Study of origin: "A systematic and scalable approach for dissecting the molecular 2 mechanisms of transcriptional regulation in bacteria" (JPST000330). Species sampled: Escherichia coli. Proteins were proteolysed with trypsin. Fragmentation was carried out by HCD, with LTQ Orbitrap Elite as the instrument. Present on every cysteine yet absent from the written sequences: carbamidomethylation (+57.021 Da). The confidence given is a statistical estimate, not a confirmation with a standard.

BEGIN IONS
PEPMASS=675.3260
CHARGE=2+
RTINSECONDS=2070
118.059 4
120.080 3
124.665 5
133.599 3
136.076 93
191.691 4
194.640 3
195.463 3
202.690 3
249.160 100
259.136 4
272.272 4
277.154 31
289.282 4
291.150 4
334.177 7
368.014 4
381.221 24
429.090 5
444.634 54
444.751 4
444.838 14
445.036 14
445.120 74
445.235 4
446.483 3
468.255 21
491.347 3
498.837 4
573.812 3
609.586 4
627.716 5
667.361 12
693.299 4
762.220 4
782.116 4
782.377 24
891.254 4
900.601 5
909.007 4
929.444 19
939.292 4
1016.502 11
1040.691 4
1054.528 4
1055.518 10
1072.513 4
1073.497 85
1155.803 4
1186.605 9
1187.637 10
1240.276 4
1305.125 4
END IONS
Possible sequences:
1) YLGSFDAQSPEK(+8.01) 99%
Calculated mass: 1348.6390 Da | Error: -1.2 ppm | Explained intensity: 54% | Bond coverage: 6 of 11 | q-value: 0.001 | From protein: Beta-1,6-galactofuranosyltransferase WbbI (wbbI, P37749) | Protein positions: 200-211 | Protein's organism: Escherichia coli | Neutral mass: 1348.637 Da | Order taken from the database: Y1-L2, D6-Q8, P10-K12
Ions assigned: imm F 120.080; imm Y 136.076; a2 249.160; b2 277.154; b3 334.177; y3 381.221; y4 468.255; y7 782.377; y8 929.444; y10 1073.497